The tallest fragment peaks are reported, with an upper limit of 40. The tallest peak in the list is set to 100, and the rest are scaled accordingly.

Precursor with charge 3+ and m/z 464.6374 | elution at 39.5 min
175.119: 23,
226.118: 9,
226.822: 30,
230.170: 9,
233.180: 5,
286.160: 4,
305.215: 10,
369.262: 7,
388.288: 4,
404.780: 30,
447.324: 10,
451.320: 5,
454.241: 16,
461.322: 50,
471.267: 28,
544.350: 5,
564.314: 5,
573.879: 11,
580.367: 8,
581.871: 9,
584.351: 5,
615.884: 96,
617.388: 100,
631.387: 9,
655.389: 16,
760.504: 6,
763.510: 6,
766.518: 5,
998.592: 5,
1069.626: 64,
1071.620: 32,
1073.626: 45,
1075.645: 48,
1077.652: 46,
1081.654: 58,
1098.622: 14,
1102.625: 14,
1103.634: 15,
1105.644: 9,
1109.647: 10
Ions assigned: y1 175.12, y4 471.27, y5 584.35, y6 655.39, b1++ 369.26, b2++ 404.78, b3++ 461.32, b5++ 573.88, y4-NH3 454.24, cleaved tag 305.22
ID: (tmtpro)-K(tmtpro)AIPQAR
P(correct): 99%
Also possible: n/a
Modifications: a TMTpro tag on the N-terminus and a TMTpro tag on K1; Error: -0.1 ppm; Bond coverage: 5 of 6; Order not shown by the fragments: P4-Q5

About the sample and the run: The digestion used trypsin. The measurements were made on Orbitrap Fusion Lumos.